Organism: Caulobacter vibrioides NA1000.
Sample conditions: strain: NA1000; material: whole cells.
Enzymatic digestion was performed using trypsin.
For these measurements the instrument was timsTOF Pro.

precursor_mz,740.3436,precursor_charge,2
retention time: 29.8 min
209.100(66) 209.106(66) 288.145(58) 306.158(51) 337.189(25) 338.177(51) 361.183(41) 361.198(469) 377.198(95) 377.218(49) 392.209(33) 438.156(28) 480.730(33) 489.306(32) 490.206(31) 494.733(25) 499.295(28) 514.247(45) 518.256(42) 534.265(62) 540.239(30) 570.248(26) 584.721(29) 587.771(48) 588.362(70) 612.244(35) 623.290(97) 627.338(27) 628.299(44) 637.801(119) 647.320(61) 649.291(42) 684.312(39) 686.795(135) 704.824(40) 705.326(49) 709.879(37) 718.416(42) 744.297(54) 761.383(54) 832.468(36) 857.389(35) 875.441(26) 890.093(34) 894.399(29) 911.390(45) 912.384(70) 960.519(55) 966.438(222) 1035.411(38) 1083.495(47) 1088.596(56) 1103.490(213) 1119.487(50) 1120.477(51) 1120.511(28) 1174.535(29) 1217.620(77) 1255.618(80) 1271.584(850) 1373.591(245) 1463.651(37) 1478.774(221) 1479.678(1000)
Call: AHPAHLDDFDWR
Probability: 99%
Competing matches: none
Theoretical neutral mass: 1478.6691 Da | Error: +2.4 ppm | Intensity explained: 59% | Bonds covered: 8 of 11 | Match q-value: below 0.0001 | Protein match: EcsC family protein (CCNA_01786, A0A0H3CAB3) | Organism: Caulobacter vibrioides | Observed mass: 1478.673 Da | Order not fixed by the main ion series: F9-D10, W11-R12
Identified fragments:
- 209.106: b2
- 288.145: b3-H2O
- 306.158: b3
- 361.198: y2
- 377.198: b4
- 514.247: b5
- 534.265: internal-PAHLD
- 587.771: y9 2+
- 623.290: y4
- 627.338: b6
- 649.291: internal-PAHLDD
- 704.824: y11 2+
- 705.326: y11 2+ iso1
- 857.389: b8
- 966.438: y7
- 1103.490: y8
- 1119.487: b10
- 1174.535: y9
- 1271.584: y10
- 1479.678: precursor